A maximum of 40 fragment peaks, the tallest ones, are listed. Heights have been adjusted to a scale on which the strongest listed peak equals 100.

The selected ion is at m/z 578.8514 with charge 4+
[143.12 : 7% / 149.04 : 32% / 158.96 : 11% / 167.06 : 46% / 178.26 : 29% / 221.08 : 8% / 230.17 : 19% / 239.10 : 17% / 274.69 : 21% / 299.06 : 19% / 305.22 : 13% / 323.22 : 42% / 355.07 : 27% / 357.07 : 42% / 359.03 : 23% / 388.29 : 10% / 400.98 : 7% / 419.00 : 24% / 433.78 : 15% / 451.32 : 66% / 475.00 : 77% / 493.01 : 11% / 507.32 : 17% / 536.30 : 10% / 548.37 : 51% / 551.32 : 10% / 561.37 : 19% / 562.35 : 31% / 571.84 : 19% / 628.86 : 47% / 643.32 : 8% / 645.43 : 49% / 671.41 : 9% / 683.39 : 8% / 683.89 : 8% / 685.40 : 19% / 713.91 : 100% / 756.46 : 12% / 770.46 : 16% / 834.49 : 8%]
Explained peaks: 451.32 y1 +K(+304.21); 548.37 y2 +P; 274.69 y2(2+); 645.43 y3 +P; 323.22 y3(2+); 433.78 b2(2+) +(+304.21)-EK(+304.21); 507.32 b3(2+) +F; 571.84 b4(2+) +E; 628.86 b5(2+) +N; 685.40 b6(2+) +L; 713.91 b7(2+) +G; 770.46 b8(2+) +I; 834.49 b9(2+) +Q; 756.46 y4-17; 305.22 intact tag
Best hit: (+304.21)-EK(+304.21)FENLGIQPPK(+304.21), very high
Mods: a TMTpro tag on the N-terminus, a TMTpro tag on K2 and a TMTpro tag on K12; Formula: C88[13C]21H177N19[15N]6O28; Calculated monoisotopic mass: 2311.3722 Da; Error: +1.9 ppm; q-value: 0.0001; Protein: 26S proteasome regulatory subunit 6A (Psmc3, O88685); Protein positions: 213-224; Organism: Mus musculus; Observed mass: 2311.376 Da; Order not shown by the fragments: E1-K2

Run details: The biological source of the sample is Mus musculus. The proteins underwent trypsin digestion. Mass spectrometer: Orbitrap Fusion Lumos. Fragmentation method: HCD.